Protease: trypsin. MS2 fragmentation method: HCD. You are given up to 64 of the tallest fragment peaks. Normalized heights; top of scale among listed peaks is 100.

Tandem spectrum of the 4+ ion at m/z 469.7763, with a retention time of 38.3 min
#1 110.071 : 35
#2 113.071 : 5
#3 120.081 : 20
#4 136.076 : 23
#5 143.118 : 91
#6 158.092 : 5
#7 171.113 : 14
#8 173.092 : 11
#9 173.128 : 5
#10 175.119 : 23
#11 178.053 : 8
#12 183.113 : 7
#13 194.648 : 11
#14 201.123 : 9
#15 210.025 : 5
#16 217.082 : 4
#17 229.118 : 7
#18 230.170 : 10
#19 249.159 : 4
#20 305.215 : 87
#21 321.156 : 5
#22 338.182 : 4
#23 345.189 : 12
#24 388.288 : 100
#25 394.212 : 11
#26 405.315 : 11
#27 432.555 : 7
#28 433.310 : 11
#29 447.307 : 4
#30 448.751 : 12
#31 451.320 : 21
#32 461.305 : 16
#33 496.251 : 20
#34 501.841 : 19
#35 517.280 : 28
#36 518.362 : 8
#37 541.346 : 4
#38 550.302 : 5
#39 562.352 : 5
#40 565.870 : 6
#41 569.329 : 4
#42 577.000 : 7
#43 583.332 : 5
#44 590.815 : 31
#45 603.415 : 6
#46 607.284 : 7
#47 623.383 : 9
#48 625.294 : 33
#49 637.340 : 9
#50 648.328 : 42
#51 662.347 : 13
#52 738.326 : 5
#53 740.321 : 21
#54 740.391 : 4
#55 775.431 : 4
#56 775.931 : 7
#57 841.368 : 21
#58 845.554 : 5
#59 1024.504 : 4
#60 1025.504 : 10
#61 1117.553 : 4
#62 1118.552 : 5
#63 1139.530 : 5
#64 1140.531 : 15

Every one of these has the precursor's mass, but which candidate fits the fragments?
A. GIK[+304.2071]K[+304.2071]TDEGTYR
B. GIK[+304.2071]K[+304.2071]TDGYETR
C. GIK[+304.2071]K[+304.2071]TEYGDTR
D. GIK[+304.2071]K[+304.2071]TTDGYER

Chosen: A (GIK[+304.2071]K[+304.2071]TDEGTYR).

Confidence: 0.99
Peak annotations:
* 175.119 = y1
* 338.182 = y2
* 496.251 = y4
* 625.294 = y5
* 740.321 = y6
* 841.368 = y7
* 637.340 = y8++
* 569.329 = y9+++
* 171.113 = b2
* 603.415 = b3
* 518.362 = b4++
* 158.092 = y1-NH3
* 321.156 = y2-NH3
* 607.284 = y5-H2O
* 143.118 = a2
* 136.076 = imm(Y)
* 305.215 = tag ion